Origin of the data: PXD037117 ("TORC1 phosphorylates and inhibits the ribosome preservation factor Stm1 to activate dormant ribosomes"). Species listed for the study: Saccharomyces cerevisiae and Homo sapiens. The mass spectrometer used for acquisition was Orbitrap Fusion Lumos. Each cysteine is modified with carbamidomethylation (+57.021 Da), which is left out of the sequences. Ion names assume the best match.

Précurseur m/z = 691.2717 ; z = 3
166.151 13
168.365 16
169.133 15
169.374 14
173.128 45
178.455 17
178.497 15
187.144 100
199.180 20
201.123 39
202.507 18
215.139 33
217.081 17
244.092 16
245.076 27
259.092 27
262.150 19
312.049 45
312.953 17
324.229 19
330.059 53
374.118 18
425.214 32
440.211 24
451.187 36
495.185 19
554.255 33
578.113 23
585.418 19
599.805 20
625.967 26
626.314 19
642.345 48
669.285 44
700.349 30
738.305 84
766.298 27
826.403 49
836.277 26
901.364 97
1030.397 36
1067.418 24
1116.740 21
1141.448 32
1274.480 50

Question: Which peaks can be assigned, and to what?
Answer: 262.150 [y2 +SR]; 425.214 [y3 +Y]; 554.255 [y4 +E]; 669.285 [y5 +D]; 836.277 [y6 +S(ph)]; 215.139 [b2 +TI]; 700.349 [b6]; 738.305 [y6-H3PO4]; 901.364 [y7-H3PO4]; 451.187 [y7-H3PO4++]; 1274.480 [y10-H3PO4]; 187.144 [a2]; 217.081 [int(DE-CO)]; 244.092 [int(EN)]; 245.076 [int(DE)]; 259.092 [int(EE)]; 374.118 [int(DEE)]

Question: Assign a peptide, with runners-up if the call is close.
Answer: {"TIEENIDEEYS(ph)DEYSR": "99%"}

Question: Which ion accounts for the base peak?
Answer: Identity of m/z 187.144: a2 - the first 2 residues (TI), charge 1+, minus CO.